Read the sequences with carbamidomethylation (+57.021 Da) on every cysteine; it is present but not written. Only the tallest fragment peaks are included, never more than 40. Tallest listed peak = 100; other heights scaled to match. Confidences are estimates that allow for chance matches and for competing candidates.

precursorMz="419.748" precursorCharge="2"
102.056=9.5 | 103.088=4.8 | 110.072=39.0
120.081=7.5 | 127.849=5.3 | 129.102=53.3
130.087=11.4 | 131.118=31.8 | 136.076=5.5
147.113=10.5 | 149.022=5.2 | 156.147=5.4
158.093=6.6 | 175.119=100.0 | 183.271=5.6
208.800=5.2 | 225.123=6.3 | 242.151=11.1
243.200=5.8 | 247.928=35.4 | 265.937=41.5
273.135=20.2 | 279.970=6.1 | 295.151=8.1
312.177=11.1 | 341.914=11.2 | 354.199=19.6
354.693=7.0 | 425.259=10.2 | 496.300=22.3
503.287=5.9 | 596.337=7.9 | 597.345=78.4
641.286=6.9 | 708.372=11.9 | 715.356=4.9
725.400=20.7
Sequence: LQTAIHR (very high, 99%)
Modified residues: none
Protein's organism: Homo sapiens
Stretches of unproven order: none
Labelled peaks: {"imm H": 110.07, "y1-NH3": 158.09, "y1": 175.12, "b2-NH3": 225.12, "b2": 242.15, "y2-NH3": 295.15, "y2": 312.18, "y6-H2O++": 354.20, "y6-NH3++": 354.69, "y3": 425.26, "y4": 496.30, "y5": 597.35, "y6-NH3": 708.37, "y6": 725.40}

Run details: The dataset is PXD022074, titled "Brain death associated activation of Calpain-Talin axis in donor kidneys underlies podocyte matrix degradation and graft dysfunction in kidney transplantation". Species sampled: Homo sapiens. Recorded for this sample: run type: fraction series; material: kidney cortex biopsy, pooled; fraction: gel slice 09. Digestion protease: trypsin. Measured on Q Exactive HF.